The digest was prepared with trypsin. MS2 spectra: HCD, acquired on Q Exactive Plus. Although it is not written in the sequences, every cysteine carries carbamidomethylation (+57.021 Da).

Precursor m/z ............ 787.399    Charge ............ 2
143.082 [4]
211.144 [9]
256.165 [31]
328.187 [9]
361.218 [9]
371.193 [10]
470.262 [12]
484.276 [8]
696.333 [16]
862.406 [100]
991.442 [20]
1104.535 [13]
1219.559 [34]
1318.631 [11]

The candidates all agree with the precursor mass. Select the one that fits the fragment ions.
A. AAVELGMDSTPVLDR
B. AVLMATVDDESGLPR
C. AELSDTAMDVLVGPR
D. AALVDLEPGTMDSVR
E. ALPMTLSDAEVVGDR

(D)

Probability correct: 99%
Ions assigned: 862.406: y8, 1219.559: y11, 256.165: b3, 991.442: y9, 1104.535: y10, 470.262: b5, 1318.631: y12, 361.218: y3, 328.187: internal-LVD, 143.082: b2